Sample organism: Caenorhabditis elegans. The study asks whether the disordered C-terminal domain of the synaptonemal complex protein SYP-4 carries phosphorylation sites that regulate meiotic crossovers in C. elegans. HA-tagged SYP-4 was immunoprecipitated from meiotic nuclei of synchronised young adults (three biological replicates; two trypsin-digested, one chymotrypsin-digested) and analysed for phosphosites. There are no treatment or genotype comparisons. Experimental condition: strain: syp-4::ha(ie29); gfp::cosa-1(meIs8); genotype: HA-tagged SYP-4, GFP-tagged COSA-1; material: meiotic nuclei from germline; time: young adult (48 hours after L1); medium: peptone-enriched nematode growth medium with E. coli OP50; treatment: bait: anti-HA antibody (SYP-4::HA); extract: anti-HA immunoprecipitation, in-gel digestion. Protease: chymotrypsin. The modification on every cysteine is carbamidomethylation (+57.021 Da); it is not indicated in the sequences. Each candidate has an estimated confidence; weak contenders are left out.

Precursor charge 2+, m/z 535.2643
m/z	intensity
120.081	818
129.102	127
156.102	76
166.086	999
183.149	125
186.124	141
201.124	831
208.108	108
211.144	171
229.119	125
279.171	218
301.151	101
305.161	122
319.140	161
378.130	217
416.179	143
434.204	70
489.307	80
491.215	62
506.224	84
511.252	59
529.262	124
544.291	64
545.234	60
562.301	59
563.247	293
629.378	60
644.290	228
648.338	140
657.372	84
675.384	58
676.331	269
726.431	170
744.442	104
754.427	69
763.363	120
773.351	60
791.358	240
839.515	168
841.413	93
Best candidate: DIGKDDFLF
Match confidence: 0.99
Other candidates: none close
Theoretical neutral mass: 1068.5128 Da | Mass error: +1.2 ppm | Explained intensity: 64% | Bond coverage: 5 of 8 | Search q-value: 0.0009 | Protein's organism: Caenorhabditis elegans | Observed mass: 1068.514 Da | Specificity: one end was not made by the enzyme | Residues the ladder does not order: D1-I2, G3-D5
Annotated peaks:
  120.081 imm F
  166.086 y1
  186.124 internal-GK
  201.124 a2
  229.119 b2
  279.171 y2
  301.151 internal-GKD
  378.130 internal-DDF
  416.179 internal-GKDD
  491.215 internal-DDFL
  506.224 internal-KDDF
  511.252 b5-H2O
  529.262 b5
  644.290 b6
  763.363 a7
  773.351 b7-H2O
  791.358 b7
  841.413 y7